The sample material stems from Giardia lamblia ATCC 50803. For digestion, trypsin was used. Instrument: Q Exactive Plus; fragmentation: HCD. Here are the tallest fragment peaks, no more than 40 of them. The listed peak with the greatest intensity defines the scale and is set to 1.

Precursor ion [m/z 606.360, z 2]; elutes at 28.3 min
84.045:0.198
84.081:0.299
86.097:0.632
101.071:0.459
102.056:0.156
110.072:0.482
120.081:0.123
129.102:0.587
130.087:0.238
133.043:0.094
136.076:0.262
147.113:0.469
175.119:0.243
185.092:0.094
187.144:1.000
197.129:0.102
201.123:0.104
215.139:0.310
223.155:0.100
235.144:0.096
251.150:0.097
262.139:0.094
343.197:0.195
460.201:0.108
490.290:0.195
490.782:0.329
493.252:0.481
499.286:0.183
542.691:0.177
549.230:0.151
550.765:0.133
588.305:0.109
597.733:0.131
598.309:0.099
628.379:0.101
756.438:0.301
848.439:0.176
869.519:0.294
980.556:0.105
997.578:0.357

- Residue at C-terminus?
  K = lysine.

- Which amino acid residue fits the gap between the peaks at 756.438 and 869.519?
  With a residue mass of 113.084, leucine or isoleucine (L/I) matches the gap of 113.081.

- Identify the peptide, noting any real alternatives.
  - TIQIQERPVK [0.99]

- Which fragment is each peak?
  84.045	immonium E-H2O
84.081	immonium K-NH3
86.097	immonium L/I
101.071	immonium Q
102.056	immonium E
129.102	y1-H2O
130.087	y1-NH3
147.113	y1
187.144	a2
197.129	b2-H2O
215.139	b2
343.197	b3
490.290	y8-H2O^2
490.782	y8-NH3^2
628.379	y5
756.438	y6
869.519	y7
980.556	y8-NH3
997.578	y8

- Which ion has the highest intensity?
  It is a2 at m/z 187.144: the first 2 residues (TI), charge 1+, minus CO.

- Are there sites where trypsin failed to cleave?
  None present.

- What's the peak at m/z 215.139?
  That peak, m/z 215.139, is b2: the first 2 residues (TI), charge 1+.

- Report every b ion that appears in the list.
  b2 and b3.